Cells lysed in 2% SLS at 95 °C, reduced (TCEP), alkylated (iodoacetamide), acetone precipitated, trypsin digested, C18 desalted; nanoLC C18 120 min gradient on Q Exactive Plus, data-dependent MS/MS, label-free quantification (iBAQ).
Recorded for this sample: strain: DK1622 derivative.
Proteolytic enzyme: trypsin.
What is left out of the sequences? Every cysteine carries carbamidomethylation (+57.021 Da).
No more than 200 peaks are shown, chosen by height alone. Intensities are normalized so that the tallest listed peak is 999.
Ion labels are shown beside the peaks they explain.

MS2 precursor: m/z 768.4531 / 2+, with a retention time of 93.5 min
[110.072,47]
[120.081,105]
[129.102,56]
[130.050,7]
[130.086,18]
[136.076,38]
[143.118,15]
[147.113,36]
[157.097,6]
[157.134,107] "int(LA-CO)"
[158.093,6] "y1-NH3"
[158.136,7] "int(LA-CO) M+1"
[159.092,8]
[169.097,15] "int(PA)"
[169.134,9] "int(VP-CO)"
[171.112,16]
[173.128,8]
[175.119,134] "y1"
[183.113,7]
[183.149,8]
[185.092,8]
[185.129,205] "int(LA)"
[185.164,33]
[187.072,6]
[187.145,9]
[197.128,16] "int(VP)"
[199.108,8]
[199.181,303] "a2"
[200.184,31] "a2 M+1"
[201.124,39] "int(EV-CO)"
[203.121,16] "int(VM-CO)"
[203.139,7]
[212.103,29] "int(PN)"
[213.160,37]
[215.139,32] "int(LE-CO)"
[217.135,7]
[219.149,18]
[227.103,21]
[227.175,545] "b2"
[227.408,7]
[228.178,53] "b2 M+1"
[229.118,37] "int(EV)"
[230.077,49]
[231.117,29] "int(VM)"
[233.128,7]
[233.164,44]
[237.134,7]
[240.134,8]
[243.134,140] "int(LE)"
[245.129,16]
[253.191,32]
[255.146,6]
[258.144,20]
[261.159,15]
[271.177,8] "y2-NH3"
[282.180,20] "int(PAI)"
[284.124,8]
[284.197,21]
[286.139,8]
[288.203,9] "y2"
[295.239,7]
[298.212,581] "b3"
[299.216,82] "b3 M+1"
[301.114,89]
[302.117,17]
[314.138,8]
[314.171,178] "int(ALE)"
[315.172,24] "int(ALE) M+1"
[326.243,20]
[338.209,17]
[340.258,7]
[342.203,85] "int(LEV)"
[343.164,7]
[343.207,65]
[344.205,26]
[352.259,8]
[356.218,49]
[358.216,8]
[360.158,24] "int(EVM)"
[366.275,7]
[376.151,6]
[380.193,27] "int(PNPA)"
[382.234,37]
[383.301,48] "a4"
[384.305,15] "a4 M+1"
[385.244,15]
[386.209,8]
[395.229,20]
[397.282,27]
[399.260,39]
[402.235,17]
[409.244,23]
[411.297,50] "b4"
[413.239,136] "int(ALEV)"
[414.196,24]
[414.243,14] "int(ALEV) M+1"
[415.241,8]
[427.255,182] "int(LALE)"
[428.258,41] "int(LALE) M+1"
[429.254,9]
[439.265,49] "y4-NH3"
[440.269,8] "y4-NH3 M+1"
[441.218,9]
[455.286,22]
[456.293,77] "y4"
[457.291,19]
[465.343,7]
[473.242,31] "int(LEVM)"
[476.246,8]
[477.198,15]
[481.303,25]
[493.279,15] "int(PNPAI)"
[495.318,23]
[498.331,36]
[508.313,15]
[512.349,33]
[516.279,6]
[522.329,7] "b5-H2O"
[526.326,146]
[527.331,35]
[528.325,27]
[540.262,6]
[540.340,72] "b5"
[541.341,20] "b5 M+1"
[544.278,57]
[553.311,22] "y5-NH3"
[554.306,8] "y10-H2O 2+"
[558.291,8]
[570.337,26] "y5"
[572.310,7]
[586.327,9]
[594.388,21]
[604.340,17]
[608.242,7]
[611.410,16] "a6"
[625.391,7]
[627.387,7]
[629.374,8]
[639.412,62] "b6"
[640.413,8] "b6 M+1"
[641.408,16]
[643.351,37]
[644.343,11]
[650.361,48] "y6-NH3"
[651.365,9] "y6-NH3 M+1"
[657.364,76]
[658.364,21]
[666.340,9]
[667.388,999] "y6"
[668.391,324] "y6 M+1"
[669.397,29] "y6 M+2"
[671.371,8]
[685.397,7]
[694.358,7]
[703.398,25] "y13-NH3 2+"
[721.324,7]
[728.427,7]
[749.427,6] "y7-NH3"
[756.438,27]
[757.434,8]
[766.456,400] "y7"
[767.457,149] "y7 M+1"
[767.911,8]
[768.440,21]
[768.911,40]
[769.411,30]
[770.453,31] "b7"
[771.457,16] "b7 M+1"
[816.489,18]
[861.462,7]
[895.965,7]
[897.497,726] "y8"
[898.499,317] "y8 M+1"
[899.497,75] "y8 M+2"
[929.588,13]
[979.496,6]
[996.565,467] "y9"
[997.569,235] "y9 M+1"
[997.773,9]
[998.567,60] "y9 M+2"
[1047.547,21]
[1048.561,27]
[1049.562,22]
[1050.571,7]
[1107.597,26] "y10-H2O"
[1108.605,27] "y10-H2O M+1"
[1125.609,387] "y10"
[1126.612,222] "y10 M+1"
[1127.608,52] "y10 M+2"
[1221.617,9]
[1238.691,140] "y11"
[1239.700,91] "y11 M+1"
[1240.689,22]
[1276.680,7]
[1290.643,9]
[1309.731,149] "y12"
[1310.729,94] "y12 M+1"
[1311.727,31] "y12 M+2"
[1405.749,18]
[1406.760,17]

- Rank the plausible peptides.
  ILALEVMVPNPAIR
Confidence in the match: very strong

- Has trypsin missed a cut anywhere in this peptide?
  No missed cleavages.

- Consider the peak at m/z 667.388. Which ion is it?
  The peak at m/z 667.388 is the ion y6, which here means the last 6 residues (PNPAIR), charge 1+.